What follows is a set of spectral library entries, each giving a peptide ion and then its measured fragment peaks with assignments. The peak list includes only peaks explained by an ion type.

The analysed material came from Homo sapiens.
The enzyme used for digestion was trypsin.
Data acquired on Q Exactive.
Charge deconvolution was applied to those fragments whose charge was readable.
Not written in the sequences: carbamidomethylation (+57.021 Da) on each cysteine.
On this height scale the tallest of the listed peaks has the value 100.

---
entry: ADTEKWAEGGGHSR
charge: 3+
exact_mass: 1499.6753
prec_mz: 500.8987
mzs: [956.429,938.410,770.352,699.312,681.303,570.274,552.267,513.249,456.229,399.208,387.166,359.191,309.129,288.118,285.640,262.150,257.129,231.097,217.081,213.087,203.102,201.087,200.108,199.070,187.071,175.119,173.092,169.061,159.091,159.076,110.071]
intensities: [49,4,44,39,5,100,4,28,16,14,4,4,4,5,19,23,7,5,6,5,17,5,7,13,56,22,4,6,25,56,35]
label: ["y9","y9-H2O","y8","y7","y7-H2O","y6","y6-H2O","y5","y4","y3","int WAE","int TEK","int GGGH","b3","y6^2","y2","y5^2","int TE","int DT","int TE-H2O","int TE-CO","int AE","y3^2","int DT-H2O","b2","y1","int AE-CO","b2-H2O","immonium W","a2","immonium H"]
Conf.: 99%